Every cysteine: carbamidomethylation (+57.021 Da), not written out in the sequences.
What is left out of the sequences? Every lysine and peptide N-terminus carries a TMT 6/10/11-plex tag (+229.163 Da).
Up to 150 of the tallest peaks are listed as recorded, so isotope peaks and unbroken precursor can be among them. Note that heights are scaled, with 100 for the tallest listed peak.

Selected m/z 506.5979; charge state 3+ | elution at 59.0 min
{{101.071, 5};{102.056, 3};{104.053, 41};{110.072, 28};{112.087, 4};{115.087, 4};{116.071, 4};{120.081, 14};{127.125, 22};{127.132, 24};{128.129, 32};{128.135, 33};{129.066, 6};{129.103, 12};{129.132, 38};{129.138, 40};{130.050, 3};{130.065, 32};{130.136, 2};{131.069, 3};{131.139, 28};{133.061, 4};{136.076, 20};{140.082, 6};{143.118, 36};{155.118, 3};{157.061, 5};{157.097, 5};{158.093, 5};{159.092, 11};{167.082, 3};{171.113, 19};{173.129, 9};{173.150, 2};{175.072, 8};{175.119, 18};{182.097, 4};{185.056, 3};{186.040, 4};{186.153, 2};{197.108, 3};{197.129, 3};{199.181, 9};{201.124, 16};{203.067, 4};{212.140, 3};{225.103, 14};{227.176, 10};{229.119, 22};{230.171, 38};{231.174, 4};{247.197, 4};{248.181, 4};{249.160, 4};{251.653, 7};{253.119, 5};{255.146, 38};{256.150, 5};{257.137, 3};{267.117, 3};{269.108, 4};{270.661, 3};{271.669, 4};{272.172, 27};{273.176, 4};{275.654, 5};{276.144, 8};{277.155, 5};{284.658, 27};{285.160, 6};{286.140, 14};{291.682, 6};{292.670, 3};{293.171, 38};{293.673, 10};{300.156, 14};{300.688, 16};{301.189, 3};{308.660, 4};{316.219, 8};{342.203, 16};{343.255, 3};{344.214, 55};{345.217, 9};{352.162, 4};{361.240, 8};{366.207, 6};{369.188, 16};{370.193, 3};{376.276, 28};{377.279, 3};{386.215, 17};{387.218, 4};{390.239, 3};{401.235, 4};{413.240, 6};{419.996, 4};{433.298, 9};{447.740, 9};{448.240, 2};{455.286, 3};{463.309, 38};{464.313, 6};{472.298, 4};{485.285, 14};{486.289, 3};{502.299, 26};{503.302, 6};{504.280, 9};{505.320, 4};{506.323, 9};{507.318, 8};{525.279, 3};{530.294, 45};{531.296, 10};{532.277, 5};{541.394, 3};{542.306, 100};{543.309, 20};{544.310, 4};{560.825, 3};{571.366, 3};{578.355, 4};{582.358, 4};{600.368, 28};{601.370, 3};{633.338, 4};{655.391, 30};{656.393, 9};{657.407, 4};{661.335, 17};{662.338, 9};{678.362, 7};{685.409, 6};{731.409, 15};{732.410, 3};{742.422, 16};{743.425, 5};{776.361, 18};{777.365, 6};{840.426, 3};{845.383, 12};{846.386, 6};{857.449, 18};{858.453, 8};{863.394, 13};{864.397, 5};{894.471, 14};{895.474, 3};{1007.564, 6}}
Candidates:
1. NWMN(deam)SLGVNPR (prob. 99%)
Modified residues: deamidation on N4 | Mass error: +3.9 ppm | Cleavages seen: 10 of 10 | Protein match: Lymphocyte cytosolic protein 1 (L-plastin) (LCP1, A0A669DPK6)
Explained peaks: 104.053: Imm-M | 112.087: Imm-R-NH3 | 127.125: tag reporter | 127.132: tag reporter | 128.129: tag reporter | 128.135: tag reporter | 129.103: internal-GV-CO | 129.132: tag reporter | 129.138: tag reporter | 130.136: tag reporter | 131.139: tag reporter | 143.118: internal-LG-CO | 157.097: internal-GV | 158.093: y1-NH3 | 159.092: Imm-W | 171.113: internal-LG | 173.129: internal-SL-CO | 175.072: internal-N(deam)S-CO | 175.119: y1 | 185.056: internal-N(deam)S-H2O | 201.124: internal-SL | 203.067: internal-N(deam)S | 230.171: cleaved tag | 231.174: cleaved tag+i | 255.146: y2-NH3 | 256.150: y2-NH3+i | 272.172: y2 | 273.176: y2+i | 316.219: a1 | 344.214: b1 | 345.217: b1+i | 369.188: y3-NH3 | 370.193: y3-NH3+i | 386.215: y3 | 387.218: y3+i | 485.285: y4 | 486.289: y4+i | 502.299: a2 | 503.302: a2+i | 525.279: y5-NH3 | 530.294: b2 | 531.296: b2+i | 542.306: y5 | 543.309: y5+i | 544.310: y5+2i | 633.338: a3 | 655.391: y6 | 656.393: y6+i | 661.335: b3 | 662.338: b3+i | 742.422: y7 | 743.425: y7+i | 776.361: b4 | 777.365: b4+i | 840.426: y8-NH3 | 845.383: b5-H2O | 846.386: b5-H2O+i | 857.449: y8 | 858.453: y8+i | 863.394: b5 | 864.397: b5+i

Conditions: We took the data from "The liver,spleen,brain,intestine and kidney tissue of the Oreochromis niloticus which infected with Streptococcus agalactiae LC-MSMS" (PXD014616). Species sampled: Oreochromis niloticus niloticus. The sample: fraction: 5. Protease used: trypsin. Instrument and fragmentation method: Q Exactive, HCD.